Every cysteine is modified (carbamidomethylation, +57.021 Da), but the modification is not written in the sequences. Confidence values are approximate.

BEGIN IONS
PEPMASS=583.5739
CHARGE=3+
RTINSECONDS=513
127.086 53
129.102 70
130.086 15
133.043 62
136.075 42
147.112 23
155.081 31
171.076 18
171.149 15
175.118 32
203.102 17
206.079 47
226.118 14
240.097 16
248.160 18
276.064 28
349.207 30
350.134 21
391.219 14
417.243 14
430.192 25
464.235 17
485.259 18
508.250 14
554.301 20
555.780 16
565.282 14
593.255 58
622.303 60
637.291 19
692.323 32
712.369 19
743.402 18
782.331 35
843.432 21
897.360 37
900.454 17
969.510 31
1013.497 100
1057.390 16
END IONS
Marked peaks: y1 (147.112) | y2 (248.160) | y3 (349.207) | y4 (464.235) | y5 (565.282) | y6 (622.303) | y7 (782.331) | y8 (897.360) | y9 (1057.390) | b4 (430.192) | b5 (593.255) | b6 (692.323) | y1-H2O (129.102) | y1-NH3 (130.086) | b2-H2O (226.118) | internal GEY (350.134) | Imm-C(cam) (133.043) | Imm-Y (136.075)
Proposed peptide: DKGEYVCDCGTDTTK (99%)
Calculated mass: 1747.7029 Da
Mass error: -1.7 ppm
Explained intensity: 51%
Cleavages seen: 11 of 14
Protein: Titin (Ttn, A2ASS6)
Precursor neutral mass: 1747.700 Da

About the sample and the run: organism=Mus musculus. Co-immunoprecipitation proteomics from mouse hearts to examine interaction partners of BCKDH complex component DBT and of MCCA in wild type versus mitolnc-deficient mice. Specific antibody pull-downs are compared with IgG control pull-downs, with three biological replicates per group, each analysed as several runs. Sample details: genotype: wild type; treatment: anti-MCCA antibody pull-down. For digestion, trypsin was used. Precursors were fragmented using HCD; instrument: Q Exactive.